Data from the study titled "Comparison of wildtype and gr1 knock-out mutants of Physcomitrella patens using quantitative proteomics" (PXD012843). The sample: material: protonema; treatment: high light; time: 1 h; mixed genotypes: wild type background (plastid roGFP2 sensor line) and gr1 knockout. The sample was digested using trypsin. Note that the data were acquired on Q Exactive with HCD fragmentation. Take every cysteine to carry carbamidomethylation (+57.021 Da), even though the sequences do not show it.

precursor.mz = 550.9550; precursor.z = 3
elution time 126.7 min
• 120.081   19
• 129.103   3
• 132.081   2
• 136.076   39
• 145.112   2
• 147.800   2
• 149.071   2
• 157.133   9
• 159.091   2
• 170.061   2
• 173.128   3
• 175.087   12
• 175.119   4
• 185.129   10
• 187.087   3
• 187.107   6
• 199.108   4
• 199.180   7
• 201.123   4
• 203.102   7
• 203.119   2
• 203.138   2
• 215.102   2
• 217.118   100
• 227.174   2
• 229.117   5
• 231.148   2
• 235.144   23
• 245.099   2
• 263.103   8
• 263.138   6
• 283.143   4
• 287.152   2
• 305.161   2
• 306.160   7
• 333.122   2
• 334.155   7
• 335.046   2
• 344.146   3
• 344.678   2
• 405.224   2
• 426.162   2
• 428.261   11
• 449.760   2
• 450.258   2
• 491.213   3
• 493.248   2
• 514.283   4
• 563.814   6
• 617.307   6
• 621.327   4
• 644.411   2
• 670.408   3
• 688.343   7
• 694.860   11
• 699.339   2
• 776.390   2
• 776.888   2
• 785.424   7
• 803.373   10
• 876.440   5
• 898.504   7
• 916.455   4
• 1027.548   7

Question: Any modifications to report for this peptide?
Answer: No, none.

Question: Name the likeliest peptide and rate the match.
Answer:
* VYFDVEIDNKPVGR, probability 99%

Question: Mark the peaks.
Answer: immonium F 120.081, immonium Y 136.076, y1 175.119, a2 235.144, b2 263.138, int DVE 344.146, int YFD 426.162, y4 428.261, y8²⁺ 449.760, y8²⁺ M+1 450.258, int FDVE 491.213, y9²⁺ 514.283, y10²⁺ 563.814, y11²⁺ 621.327, y6 670.408, y12²⁺ 694.860, y13²⁺ 776.390, y13²⁺ M+1 776.888, y7 785.424, y8 898.504, y9 1027.548
Looks chimeric with: ALIDAPDMVR, 2+, precursor 550.79. Ions: b2 185.129, y3 405.224, y5 617.307, y6 688.343, y7 803.373, y8 916.455